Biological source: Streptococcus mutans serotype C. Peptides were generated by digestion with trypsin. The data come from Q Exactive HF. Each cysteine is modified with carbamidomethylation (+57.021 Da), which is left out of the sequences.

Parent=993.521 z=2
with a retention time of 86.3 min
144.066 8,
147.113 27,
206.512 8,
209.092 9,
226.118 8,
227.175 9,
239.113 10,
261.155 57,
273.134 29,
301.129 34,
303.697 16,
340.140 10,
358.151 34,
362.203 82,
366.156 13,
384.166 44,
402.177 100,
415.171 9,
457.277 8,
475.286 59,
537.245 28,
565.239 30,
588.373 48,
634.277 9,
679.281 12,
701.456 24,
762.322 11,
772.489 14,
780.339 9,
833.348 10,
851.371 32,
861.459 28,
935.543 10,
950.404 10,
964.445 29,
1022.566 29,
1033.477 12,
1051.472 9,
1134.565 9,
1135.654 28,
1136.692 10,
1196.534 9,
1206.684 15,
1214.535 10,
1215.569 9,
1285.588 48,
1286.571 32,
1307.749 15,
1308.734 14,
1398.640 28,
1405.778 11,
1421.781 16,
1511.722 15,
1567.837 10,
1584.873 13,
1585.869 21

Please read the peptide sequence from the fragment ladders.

The precursor has m/z 993.521 and charge 2+, which gives a neutral mass of 1985.027 Da.

Beginning at water plus a proton (19.018), read the y ions from the C-terminus:
y1 147.113: +128.095 = K
y2 261.155: +114.042 = N
y3 362.203: +101.048 = T
y4 475.286: +113.083 = L/I
y5 588.373: +113.087 = L/I
y6 701.456: +113.083 = L/I
y7 772.489: +71.033 = A
y8 935.543: +163.054 = Y
y10 1135.654: +200.111 = maybe L/I + S, or T + V; order not shown
y12 1307.749: +172.095 = maybe A + T; order not shown
y13 1421.781: +114.032 = N
Beyond the last y ion, up to the whole peptide (MH+): 564.25 = a gap, not read here

b ions read from the N-terminal end; the starting point is a proton (1.007):
b ion 402.177: +401.170 = a gap, not read here
b ion 565.239: +163.062 = Y
b ion 679.281: +114.042 = N
b ion 780.339: +101.058 = T
b ion 851.371: +71.032 = A
b ion 964.445: +113.074 = L/I
b ion 1051.472: +87.027 = S
b ion 1214.535: +163.063 = Y
b ion 1285.588: +71.053 = A

Reading, N- to C-terminus: (401.170 Da)YNTALSYALLLTNK (unresolved stretches are given as masses). I and L are not distinguished.

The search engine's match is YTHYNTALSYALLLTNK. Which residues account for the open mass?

YTH weighs 401.170, for the gap of 401.170.
Total: 1985.026 Da calculated, 1985.027 Da from the precursor.

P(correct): 0.99
Ion assignments: 147.113 -> y1, 261.155 -> y2, 362.203 -> y3, 475.286 -> y4, 588.373 -> y5, 701.456 -> y6, 772.489 -> y7, 935.543 -> y8, 1135.654 -> y10, 1307.749 -> y12, 1421.781 -> y13, 1584.873 -> y14, 861.459 -> y15^2+, 402.177 -> b3, 565.239 -> b4, 679.281 -> b5, 780.339 -> b6, 851.371 -> b7, 964.445 -> b8, 1051.472 -> b9, 1214.535 -> b10, 1285.588 -> b11, 457.277 -> y4-18, 1567.837 -> y14-17, 384.166 -> b3-18, 762.322 -> b6-18, 833.348 -> b7-18, 1033.477 -> b9-18, 1196.534 -> b10-18, 537.245 -> a4, 227.175 -> int(LL), 239.113 -> int(TH), 273.134 -> int(HY-28), 301.129 -> int(HY), 415.171 -> int(HYN), 1585.869 -> y14 iso1